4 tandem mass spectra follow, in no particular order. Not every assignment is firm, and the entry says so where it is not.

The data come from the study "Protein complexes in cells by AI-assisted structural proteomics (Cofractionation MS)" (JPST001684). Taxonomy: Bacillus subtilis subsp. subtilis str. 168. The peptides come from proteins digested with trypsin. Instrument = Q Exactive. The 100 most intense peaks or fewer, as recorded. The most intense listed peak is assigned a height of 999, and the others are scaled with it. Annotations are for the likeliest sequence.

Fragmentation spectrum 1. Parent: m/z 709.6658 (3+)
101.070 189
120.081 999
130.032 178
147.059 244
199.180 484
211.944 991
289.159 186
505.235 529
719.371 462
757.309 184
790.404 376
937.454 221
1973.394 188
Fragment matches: y2 +NR at 289.159; y4 +SE at 505.235; y6 +TI at 719.371; y7 +A at 790.404; b7-18 at 757.309; a1 at 101.070; F immonium at 120.081
Peptide call: QMSELDALQC[+71.0371]FATISENR (prob. 0.60)

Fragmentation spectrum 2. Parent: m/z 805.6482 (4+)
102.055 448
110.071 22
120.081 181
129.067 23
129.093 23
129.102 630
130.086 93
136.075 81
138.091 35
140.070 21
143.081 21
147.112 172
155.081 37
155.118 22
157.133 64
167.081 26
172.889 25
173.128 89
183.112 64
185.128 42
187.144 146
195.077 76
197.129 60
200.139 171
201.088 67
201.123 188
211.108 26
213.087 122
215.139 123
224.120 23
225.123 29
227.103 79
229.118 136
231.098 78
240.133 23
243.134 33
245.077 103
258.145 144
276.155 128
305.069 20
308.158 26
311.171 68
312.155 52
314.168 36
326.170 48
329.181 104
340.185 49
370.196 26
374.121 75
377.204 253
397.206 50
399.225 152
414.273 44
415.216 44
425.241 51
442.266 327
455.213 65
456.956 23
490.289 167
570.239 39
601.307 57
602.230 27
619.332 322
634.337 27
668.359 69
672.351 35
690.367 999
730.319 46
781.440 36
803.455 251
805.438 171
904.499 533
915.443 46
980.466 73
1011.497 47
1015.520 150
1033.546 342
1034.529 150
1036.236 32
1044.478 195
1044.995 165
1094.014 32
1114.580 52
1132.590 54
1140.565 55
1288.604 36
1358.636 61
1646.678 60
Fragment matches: y1 +K at 147.112; y2 +E at 276.155; y3 +T at 377.204; y4 +L at 490.289; y5 +E at 619.332; y6 +A at 690.367; y7 +L at 803.455; y8 +T at 904.499; y9 +E at 1033.546; y10 +V at 1132.590; b2 +AK at 200.139; b3 +E at 329.181; b4 +L at 442.266; b6 +PE at 668.359; b7 +L at 781.440; b9 +DD at 1011.497; b12 +EFA at 1358.636; b16^2 at 915.443; b18^2 +EE at 1044.478; b19^2 +V at 1094.014; y1-18 at 129.102; y1-17 at 130.086; y2-18 at 258.145; y5-18 at 601.307; y6-18 at 672.351; y9-18 at 1015.520; y10-18 at 1114.580; b2-17 at 183.112; b3-18 at 311.171; b3-17 at 312.155; b4-17 at 425.241; b6-17^2 at 326.170; a4 at 414.273; internal-LA-28 at 157.133; internal-LA at 185.128; internal-TL-28 at 187.144; internal-TL-18 at 197.129; internal-AE at 201.088; internal-LD-28 at 201.123; internal-ET-18 at 213.087; internal-TL at 215.139; internal-EL-18 at 225.123; internal-PE at 227.103; internal-LD at 229.118; internal-ET at 231.098; internal-EL at 243.134; internal-DE at 245.077; internal-LAE at 314.168; internal-ELP at 340.185; internal-DEE at 374.121; internal-ETLA at 415.216; internal-PELD at 455.213; internal-PELDD at 570.239; E immonium at 102.055; F immonium at 120.081
Peptide call: AKELPELDDEFAKDIDEEVETLAELTEK (prob. 0.99)
Chemical formula: C140H223N31O55; Share of listed intensity explained: 82%; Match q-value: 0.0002; From protein: Trigger factor (tig, P80698); Order not shown by the fragments: A1-K2, P5-E6, E10-A12, K13-D16

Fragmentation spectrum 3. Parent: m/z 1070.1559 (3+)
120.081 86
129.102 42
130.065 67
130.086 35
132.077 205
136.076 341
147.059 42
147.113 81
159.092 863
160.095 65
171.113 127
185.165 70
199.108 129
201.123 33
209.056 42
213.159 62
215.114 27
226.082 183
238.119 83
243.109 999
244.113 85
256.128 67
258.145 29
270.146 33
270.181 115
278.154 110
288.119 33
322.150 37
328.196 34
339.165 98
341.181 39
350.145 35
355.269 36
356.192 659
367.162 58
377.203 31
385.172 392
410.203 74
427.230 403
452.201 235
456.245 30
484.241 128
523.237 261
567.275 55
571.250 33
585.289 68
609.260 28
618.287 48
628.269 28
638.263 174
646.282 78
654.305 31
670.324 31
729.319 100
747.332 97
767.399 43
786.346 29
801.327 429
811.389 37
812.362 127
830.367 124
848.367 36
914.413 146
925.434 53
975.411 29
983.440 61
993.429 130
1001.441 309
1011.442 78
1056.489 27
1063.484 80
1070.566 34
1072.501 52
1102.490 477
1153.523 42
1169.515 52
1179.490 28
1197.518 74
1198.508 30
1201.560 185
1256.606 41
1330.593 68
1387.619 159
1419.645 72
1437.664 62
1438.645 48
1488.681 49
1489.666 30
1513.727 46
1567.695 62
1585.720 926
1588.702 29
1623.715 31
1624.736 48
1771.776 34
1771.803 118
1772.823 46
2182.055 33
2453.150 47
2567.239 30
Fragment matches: y1 +K at 147.113; y2 +M at 278.154; y3 +C[+71.0371] at 452.201; y4 +A at 523.237; y5 +D at 638.263; y6 +Y at 801.327; y7 +I at 914.413; y8 +S at 1001.441; y9 +T at 1102.490; y10 +V at 1201.560; y11 +E at 1330.593; y12 +G at 1387.619; y13 +T at 1488.681; y14 +P at 1585.720; y15 +W at 1771.803; b2 +NQ at 243.109; b3 +I at 356.192; b4 +A at 427.230; b8 at 811.389; b10 +GG at 925.434; b11 +F at 1072.501; b14 +TTY at 1437.664; y1-18 at 129.102; y1-17 at 130.086; y8-18 at 983.440; y14-18 at 1567.695; b2-17 at 226.082; b3-17 at 339.165; b4-17 at 410.203; b14-18 at 1419.645; a2 at 215.114; a3 at 328.196; internal-PT-28 at 171.113; internal-PT at 199.108; internal-VT at 201.123; internal-PGT-18 at 238.119; internal-PGT at 256.128; internal-GTE at 288.119; internal-PGTE at 385.172; internal-PTGEV at 484.241; internal-PTGEVT at 585.289; F immonium at 120.081; Y immonium at 136.076; W immonium at 159.092; W immonium M+1 at 160.095; b2 M+1 at 244.113
Peptide call: NQIAPGTEGGFTTYWPTGEVTSIYDAC[+71.0371]MK (prob. 0.90)
From protein: Aconitate hydratase A (citB, P09339)

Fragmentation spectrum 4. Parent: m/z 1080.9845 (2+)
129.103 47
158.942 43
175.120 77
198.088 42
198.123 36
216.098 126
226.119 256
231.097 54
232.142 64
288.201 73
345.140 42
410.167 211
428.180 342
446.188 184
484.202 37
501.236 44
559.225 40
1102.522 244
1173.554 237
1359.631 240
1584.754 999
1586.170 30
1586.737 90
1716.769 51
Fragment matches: y1 +R at 175.120; y2 +L at 288.201; y8 at 1102.522; y9 +A at 1173.554; y10 +W at 1359.631; y12 +PQ at 1584.754; b2 +ET at 231.097; b3 +N at 345.140; b4 +T at 446.188; b4-18 at 428.180; b5-18 at 559.225; internal-TN-18 at 198.088; internal-PQ-28 at 198.123; internal-TN at 216.098; internal-PQ at 226.119
Peptide call: ETNTMPQWAGSC[+71.0371]WYFLR (prob. 0.90)
From protein: Leucine--tRNA ligase (leuS, P36430)